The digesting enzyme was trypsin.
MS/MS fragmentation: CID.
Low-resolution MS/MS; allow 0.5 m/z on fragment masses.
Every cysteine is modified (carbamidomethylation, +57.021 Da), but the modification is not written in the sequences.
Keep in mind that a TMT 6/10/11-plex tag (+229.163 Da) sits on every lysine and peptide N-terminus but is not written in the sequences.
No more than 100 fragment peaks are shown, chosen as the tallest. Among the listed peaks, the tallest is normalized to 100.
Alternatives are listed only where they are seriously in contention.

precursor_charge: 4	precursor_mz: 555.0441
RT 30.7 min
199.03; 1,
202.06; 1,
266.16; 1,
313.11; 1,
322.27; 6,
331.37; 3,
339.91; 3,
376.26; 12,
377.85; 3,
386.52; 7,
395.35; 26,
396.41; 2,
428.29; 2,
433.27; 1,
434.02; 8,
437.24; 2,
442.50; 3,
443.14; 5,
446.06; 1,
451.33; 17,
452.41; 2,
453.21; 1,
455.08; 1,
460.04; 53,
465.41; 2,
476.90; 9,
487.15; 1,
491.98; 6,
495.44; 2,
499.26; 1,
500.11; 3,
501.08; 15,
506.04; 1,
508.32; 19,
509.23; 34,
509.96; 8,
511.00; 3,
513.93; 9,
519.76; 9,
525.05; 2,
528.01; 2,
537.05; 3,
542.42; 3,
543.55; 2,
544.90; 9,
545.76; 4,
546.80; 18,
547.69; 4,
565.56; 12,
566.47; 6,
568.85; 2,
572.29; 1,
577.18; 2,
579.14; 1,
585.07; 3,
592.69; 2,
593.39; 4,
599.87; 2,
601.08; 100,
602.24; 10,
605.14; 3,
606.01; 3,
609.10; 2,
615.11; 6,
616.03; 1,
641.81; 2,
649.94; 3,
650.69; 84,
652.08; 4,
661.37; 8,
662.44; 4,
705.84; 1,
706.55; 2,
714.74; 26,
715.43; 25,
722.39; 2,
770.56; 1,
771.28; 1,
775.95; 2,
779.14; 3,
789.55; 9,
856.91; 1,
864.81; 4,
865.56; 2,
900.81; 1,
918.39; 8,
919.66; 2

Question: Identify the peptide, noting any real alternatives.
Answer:
1. TESNQEVANPEHYIK | confident

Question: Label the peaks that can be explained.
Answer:
- 601.08: y8 2+
- 650.69: y9 2+ or b10 2+
- 460.04: b2 or y5 2+
- 509.23: b7 2+
- 714.74: b11 2+ or y10 2+
- 508.32: y6 2+
- 565.56: y7 2+
- 376.26: y1
- 544.90: b8 2+
- 476.90: y10 3+
- 519.76: y11 3+
- 789.55: y4
- 661.37: b4
- 662.44: b4 M+1
- 779.14: y11 2+

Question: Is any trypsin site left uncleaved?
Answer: No missed cleavages.

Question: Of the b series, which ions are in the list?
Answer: b4, b7 and b8.

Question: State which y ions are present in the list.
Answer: y1, y4, y6, y7, y8, y10 and y11.